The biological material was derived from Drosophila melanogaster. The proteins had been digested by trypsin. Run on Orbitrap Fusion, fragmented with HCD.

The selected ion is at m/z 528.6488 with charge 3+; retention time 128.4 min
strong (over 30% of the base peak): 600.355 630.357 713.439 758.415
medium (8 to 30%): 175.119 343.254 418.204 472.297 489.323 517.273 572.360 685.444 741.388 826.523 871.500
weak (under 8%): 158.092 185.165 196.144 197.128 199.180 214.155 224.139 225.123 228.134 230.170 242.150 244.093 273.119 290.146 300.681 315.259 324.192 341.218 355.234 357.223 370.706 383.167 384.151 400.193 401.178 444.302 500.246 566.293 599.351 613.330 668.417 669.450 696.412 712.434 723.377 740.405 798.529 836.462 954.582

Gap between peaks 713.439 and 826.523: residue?
Delta = 113.084; match: leucine or isoleucine (L/I) (residue mass 113.084).

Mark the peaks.
158.09 is y1-17 | 175.12 is y1 | 214.16 is QL-28 internal | 228.13 is VQ internal | 230.17 is cleaved tag | 242.15 is QL internal | 244.09 is QD internal | 273.12 is y2-17 | 290.15 is y2 | 315.26 is a1 | 341.22 is QLV internal | 343.25 is b1 | 355.23 is QLI internal | 370.71 is y6-18^2 | 400.19 is y3-18 | 401.18 is y3-17 | 418.20 is y3 | 444.30 is a2 | 472.30 is b2 | 500.25 is y4-17 | 517.27 is y4 | 572.36 is a3 | 600.36 is b3 | 613.33 is y5-17 | 630.36 is y5 | 685.44 is a4 | 696.41 is b4-17 | 713.44 is b4 | 740.41 is y6-18 | 741.39 is y6-17 | 758.42 is y6 | 798.53 is a5 | 826.52 is b5 | 871.50 is y7 | 954.58 is b6

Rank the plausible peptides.
[TMT6plex]-LEQLIQLVQDR
Chance of being right: 0.99

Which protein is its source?
Transient receptor potential cation channel protein painless (pain, Q9W0Y6), residues 902 to 912.

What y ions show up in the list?
y1, y2, y3, y4, y5, y6 and y7.

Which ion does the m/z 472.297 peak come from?
The peak at m/z 472.297 belongs to b2, i.e. the first 2 residues (LE), charge 1+.

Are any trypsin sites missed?
None were missed.